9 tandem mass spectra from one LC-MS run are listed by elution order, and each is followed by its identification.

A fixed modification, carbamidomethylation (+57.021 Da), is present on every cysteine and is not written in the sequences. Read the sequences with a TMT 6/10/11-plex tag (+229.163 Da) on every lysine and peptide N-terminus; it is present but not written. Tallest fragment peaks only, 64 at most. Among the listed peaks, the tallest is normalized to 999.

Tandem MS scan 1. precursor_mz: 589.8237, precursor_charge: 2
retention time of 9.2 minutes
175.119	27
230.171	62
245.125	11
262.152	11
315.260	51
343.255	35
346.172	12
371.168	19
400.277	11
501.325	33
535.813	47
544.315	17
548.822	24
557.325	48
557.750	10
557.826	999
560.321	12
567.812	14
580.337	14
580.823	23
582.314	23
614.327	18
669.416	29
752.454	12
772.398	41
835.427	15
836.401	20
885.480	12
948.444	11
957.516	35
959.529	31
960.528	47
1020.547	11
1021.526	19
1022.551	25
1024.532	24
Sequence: IGTPAM(ox)TSR - 90%
Calculated monoisotopic mass: 1177.6328 Da
Stretches of unproven order: P4-A5, M6-T7
Annotated peaks:
mz,ion
175.119,y1
230.171,intact tag
245.125,y2-NH3
262.152,y2
315.260,a1
343.255,b1
346.172,y3-NH3
400.277,b2
501.325,b3
557.826,parent-CH4SO^2
580.823,parent-H2O^2
614.327,y6-CH4SO
669.416,b5
752.454,b6-CH4SO
772.398,y8-CH4SO
836.401,y8

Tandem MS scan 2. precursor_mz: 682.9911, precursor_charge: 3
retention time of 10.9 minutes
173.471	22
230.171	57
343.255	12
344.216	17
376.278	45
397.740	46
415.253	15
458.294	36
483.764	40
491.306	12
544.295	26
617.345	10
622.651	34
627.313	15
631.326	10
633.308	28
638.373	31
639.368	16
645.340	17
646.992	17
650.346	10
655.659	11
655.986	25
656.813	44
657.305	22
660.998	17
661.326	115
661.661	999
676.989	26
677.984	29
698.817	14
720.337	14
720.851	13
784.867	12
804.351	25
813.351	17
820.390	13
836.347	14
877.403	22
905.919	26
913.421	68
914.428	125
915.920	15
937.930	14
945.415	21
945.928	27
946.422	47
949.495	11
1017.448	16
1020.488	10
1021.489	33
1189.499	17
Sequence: NAETM(ox)CEGDRFDK - 90%
Calculated monoisotopic mass: 2045.9552 Da
Stretches of unproven order: M5-E7, G8-D9
Annotated peaks:
mz,ion
230.171,intact tag
344.216,b1
376.278,y1
397.740,y4^2
415.253,b2
483.764,y6^2
491.306,y2
544.295,b3
617.345,a4
638.373,y3
645.340,b4
661.661,parent-CH4SO^3
676.989,parent-H2O^3
836.347,b12^2
949.495,y6-NH3
1017.448,b7-CH4SO
1189.499,b9-CH4SO

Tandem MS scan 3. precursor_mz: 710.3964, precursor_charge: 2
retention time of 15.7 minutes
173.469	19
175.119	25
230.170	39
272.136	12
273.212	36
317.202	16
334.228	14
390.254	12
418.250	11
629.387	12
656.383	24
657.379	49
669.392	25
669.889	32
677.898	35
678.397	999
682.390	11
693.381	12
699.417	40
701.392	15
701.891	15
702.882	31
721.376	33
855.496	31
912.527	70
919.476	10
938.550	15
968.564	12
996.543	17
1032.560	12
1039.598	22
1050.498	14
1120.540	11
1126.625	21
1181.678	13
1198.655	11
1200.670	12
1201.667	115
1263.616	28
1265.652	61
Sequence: STM(ox)GVPTLVNR - 90%
Calculated monoisotopic mass: 1418.7754 Da
Stretches of unproven order: M3-V5, P6-T7, V9-N10
Annotated peaks:
mz,ion
175.119,y1
230.170,intact tag
272.136,y2-NH3
317.202,b1
390.254,a2
418.250,b2
657.379,b5-CH4SO
678.397,parent-CH4SO^2
682.390,y6-NH3
693.381,a5
699.417,y6
701.392,parent-H2O^2
701.891,parent-H2O^2+i
721.376,b5
919.476,b7
968.564,b8-CH4SO
1032.560,b8
1181.678,b10-CH4SO

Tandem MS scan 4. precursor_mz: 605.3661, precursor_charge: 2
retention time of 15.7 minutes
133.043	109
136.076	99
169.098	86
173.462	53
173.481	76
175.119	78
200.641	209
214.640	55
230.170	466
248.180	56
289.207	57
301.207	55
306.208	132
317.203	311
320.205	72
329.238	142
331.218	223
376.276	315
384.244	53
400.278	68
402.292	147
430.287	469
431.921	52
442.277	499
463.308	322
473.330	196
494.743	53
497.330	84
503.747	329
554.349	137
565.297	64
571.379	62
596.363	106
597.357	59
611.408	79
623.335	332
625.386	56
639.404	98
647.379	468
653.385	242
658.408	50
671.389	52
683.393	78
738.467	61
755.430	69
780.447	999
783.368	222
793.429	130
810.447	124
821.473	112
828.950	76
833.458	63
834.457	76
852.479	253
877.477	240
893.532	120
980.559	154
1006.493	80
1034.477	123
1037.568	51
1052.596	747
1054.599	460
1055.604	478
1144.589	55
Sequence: SLPGSYK - 95%
Calculated monoisotopic mass: 1208.7171 Da
Stretches of unproven order: G4-S5
Annotated peaks:
mz,ion
136.076,imm. Y
230.170,intact tag
289.207,a1
317.203,b1
376.276,y1
402.292,a2
430.287,b2
596.363,parent-H2O^2
653.385,b5-H2O
671.389,b5
683.393,y4
780.447,y5
834.457,b6
893.532,y6

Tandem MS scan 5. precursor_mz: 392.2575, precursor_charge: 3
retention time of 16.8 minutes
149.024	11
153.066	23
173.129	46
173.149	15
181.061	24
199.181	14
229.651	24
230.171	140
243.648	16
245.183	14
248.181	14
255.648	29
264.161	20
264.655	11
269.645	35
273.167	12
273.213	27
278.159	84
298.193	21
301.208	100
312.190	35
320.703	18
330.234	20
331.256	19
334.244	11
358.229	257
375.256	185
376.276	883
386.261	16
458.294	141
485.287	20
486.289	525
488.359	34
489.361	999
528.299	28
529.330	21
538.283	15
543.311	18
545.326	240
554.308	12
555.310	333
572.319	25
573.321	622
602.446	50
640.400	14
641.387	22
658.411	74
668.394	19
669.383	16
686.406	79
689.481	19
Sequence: AGQSLLK - 99%
Calculated monoisotopic mass: 1173.7487 Da
Stretches of unproven order: none
Annotated peaks:
mz,ion
230.171,intact tag
245.183,y2^2
273.213,a1
301.208,b1
330.234,a2
358.229,b2
376.276,y1
458.294,a3
486.289,b3
489.361,y2
545.326,a4
555.310,b4-H2O
573.321,b4
602.446,y3
658.411,a5
668.394,b5-H2O
669.383,b5-NH3
686.406,b5
689.481,y4

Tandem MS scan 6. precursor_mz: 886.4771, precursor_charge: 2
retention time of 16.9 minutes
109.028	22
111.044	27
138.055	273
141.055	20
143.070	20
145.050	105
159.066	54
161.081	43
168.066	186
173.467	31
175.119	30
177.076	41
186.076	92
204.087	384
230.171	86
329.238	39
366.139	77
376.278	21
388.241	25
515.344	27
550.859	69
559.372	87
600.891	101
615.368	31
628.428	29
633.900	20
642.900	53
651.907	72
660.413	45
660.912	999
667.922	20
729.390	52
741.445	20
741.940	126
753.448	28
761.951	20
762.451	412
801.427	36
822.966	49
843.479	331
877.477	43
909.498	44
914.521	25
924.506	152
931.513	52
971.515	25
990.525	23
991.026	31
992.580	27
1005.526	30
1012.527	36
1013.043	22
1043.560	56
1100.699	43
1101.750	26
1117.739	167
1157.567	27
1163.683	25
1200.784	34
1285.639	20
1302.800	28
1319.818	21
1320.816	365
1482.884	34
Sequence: GTVQGELEGPTEAVR - 90%
Calculated monoisotopic mass: 1770.9315 Da
Stretches of unproven order: G1-T2, G5-E6, G9-V14
Annotated peaks:
mz,ion
175.119,y1
230.171,intact tag
388.241,b2
615.368,b4
729.390,y7
801.427,b6
877.477,parent-H2O^2
914.521,b7
971.515,y9
1043.560,b8
1157.567,y11
1285.639,y12

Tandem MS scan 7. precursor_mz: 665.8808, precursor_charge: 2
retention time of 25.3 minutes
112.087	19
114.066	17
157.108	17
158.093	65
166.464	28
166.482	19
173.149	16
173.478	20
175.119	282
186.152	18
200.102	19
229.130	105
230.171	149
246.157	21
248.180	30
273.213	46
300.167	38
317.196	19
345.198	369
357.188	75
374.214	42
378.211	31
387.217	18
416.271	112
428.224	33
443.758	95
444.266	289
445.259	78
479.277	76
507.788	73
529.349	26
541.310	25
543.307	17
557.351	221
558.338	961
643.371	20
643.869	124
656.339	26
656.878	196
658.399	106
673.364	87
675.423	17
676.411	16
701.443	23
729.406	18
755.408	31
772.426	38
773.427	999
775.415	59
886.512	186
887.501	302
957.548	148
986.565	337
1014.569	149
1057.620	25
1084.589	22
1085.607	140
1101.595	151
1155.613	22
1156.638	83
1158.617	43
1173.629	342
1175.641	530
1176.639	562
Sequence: DVLTDLAGAAR - 99%
Calculated monoisotopic mass: 1329.7455 Da
Stretches of unproven order: none
Annotated peaks:
mz,ion
112.087,imm. R-NH3
157.108,y1-H2O
158.093,y1-NH3
175.119,y1
200.102,internal-AGA
229.130,y2-NH3
230.171,intact tag
246.157,y2
300.167,y3-NH3
317.196,y3
345.198,b1
357.188,y4-NH3
374.214,y4
416.271,a2
428.224,y5-NH3
444.266,b2
541.310,y6-NH3
557.351,b3
558.338,y6
656.339,y7-NH3
656.878,parent-H2O^2
658.399,b4
673.364,y7
773.427,b5
886.512,b6
887.501,y9
957.548,b7
986.565,y10
1014.569,b8
1085.607,b9
1156.638,b10

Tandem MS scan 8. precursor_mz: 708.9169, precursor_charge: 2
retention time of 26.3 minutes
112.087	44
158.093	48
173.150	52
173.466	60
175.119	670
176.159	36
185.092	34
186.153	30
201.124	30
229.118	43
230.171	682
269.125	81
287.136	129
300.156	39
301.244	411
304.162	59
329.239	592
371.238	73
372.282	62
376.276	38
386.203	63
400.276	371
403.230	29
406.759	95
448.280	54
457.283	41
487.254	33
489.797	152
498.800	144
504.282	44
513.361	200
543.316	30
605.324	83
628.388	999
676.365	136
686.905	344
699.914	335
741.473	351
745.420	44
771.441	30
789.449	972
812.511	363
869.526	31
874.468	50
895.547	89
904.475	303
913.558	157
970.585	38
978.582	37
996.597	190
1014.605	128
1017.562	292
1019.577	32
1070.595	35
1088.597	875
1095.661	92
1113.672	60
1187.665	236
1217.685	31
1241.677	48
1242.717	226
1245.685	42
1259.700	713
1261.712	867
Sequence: VALDLATTVER - 99%
Calculated monoisotopic mass: 1415.8187 Da
Stretches of unproven order: none
Annotated peaks:
mz,ion
112.087,imm. R-NH3
158.093,y1-NH3
175.119,y1
201.124,internal-TV
229.118,internal-LD
230.171,intact tag
287.136,y2-NH3
300.156,internal-ALD
301.244,a1
304.162,y2
329.239,b1
372.282,a2
386.203,y3-NH3
400.276,b2
403.230,y3
487.254,y4-NH3
504.282,y4
513.361,b3
605.324,y5
628.388,b4
676.365,y6
699.914,parent-H2O^2
741.473,b5
771.441,y7-H2O
789.449,y7
812.511,b6
895.547,b7-H2O
904.475,y8
913.558,b7
996.597,b8-H2O
1014.605,b8
1017.562,y9
1070.595,y10-H2O
1088.597,y10
1095.661,b9-H2O
1113.672,b9
1242.717,b10

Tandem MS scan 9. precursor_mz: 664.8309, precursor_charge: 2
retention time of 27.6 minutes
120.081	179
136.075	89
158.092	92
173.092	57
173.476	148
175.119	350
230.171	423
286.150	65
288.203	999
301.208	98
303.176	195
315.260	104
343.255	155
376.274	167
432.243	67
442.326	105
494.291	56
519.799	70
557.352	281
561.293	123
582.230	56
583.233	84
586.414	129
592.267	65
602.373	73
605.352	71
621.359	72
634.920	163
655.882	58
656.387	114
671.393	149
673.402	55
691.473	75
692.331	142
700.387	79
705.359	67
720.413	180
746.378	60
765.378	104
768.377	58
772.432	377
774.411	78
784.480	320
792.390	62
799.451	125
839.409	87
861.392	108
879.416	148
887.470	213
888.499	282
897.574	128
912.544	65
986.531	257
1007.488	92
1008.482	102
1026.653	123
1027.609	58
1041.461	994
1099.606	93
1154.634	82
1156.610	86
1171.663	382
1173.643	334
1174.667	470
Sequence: AMEMFSDLR - 99%
Calculated monoisotopic mass: 1327.6467 Da
Stretches of unproven order: S6-D7
Annotated peaks:
mz,ion
120.081,imm. F
158.092,y1-NH3
175.119,y1
230.171,intact tag
288.203,y2
301.208,b1
432.243,b2
561.293,b3
692.331,b4
768.377,y6
839.409,b5
879.416,y7-H2O
1041.461,b7

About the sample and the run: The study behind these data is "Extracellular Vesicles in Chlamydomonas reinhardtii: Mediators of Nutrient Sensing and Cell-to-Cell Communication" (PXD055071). Sample from Chlamydomonas reinhardtii. Experimental condition: material: extracellular vesicles from culture medium. Cleavage enzyme: trypsin. The instrument was Orbitrap Fusion, and the fragmentation method was HCD.